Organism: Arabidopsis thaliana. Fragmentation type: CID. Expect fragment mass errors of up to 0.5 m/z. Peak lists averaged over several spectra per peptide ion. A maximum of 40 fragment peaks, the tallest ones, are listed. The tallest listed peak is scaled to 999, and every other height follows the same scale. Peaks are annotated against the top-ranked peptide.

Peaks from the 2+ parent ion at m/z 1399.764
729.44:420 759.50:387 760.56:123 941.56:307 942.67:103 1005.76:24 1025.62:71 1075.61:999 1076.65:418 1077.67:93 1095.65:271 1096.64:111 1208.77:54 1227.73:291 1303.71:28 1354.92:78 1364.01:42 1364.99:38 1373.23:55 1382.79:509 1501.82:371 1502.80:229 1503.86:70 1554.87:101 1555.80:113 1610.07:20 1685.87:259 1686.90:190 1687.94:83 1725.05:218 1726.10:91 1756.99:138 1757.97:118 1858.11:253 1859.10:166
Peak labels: 759.50 = y7, 1075.61 = y10 +NSD, 1303.71 = y12 +ID, 1501.82 = y14 +TP, 1685.87 = y16 +IA, 1756.99 = y17 +A, 1858.11 = y18 +T, 729.44 = b4, 941.56 = b6 +IV, 1382.79 = y13-H2O, 1554.87 = y15-H2O, 1555.80 = y15-NH3, 1025.62 = b7-NH3, 1095.65 = b8-H2O, 1208.77 = b9-H2O, 760.56 = y7 iso1, 942.67 = b6 iso1, 1076.65 = y10 iso1, 1096.64 = b8-H2O iso1, 1502.80 = y14 iso1, 1686.90 = y16 iso1, 1757.97 = y17 iso1, 1859.10 = y18 iso1
Peptide call: (itraq8)-AHTDIVTAIATPIDNSDIIVTASR
Reliability: very likely
PTMs: an iTRAQ 8-plex tag on the N-terminus; Formula: C114[13C]7H204N33[15N]O41; Theoretical neutral mass: 2797.5128 Da; Cleavages seen: 8 of 23; Protein's organism: Arabidopsis thaliana